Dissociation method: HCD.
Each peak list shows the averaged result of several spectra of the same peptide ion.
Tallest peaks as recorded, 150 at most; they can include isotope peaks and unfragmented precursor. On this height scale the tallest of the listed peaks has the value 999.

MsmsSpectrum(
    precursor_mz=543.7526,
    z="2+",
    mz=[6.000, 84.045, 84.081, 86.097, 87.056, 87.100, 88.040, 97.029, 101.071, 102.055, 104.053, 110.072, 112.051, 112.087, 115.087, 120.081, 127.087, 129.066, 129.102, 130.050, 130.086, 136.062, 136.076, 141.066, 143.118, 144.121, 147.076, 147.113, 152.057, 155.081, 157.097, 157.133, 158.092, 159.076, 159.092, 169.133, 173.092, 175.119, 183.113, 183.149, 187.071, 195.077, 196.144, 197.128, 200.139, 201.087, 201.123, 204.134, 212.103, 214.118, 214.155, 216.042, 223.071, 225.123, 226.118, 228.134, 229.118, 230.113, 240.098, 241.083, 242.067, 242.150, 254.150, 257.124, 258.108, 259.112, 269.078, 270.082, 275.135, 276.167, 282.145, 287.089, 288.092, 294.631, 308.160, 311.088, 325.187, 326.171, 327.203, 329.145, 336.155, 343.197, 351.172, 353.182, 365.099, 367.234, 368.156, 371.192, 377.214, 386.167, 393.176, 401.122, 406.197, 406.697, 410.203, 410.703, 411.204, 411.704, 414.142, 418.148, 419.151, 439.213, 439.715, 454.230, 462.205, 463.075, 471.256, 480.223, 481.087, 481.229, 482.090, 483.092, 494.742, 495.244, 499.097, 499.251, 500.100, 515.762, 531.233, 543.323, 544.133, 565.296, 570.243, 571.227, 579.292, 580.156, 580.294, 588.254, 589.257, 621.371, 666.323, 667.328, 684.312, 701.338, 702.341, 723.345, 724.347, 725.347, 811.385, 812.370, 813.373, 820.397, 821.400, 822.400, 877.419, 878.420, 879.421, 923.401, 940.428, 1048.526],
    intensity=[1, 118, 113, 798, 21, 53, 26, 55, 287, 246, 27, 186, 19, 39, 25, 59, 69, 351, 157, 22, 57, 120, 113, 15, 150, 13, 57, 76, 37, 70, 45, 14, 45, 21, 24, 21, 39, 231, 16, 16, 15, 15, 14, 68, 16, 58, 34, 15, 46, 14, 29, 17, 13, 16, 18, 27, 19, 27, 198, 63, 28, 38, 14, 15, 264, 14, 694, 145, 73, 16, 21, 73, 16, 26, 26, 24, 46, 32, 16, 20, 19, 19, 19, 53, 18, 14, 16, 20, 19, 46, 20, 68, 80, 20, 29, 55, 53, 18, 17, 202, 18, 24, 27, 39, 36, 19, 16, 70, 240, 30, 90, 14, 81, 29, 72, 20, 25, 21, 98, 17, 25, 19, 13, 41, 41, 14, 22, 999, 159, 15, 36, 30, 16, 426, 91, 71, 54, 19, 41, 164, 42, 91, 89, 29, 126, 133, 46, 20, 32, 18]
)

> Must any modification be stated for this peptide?
Yes, the peptide carries phosphorylation on Y8.

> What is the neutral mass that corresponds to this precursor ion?
The value is 1085.491 Da, the product of (m/z − 1.00728) and 2.

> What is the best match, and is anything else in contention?
GAEQLGIY[Phospho]R (99%)

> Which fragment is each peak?
588.254: y4, 86.097: imm. L/I, 701.338: y5, 129.066: b2, 101.071: a2, 258.108: b3, 102.055: imm. E, 175.119: y1, 418.148: y2, 240.098: b3-18, 812.370: y6-17, 589.257: y4+i, 84.045: imm. E-18, 136.076: imm. Y, 531.233: y3, 702.341: y5+i, 401.122: y2-17, 201.087: internal-AE, 353.182: internal-EQL-18, 87.100: imm. L/I+i, 386.167: b4, 158.092: y1-17, 813.373: y6-17+i, 571.227: y4-17, 173.092: internal-AE-28, 112.087: imm. R-17, 242.150: internal-QL, 940.428: y7-18, 214.155: internal-QL-28, 230.113: a3, 294.631: y4^2, 371.192: internal-EQL, 499.251: b5, 329.145: internal-AEQ, 351.172: y5^2, 419.151: y2+i, 216.042: imm. Y(ph), 414.142: internal-GIY[Phospho], 471.256: a5, 684.312: y5-17, 368.156: b4-18, 259.112: b3+i, 570.243: y4-18

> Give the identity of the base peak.
The peak at m/z 588.254 is the ion y4, which here means the last 4 residues (GIYR), charge 1+.

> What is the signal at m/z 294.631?
For m/z 294.631, the assignment is y4^2: the last 4 residues (GIYR), charge 2+.

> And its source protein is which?
Zinc import ATP-binding protein ZnuC (znuC, P0A9X1), residues 221 to 229.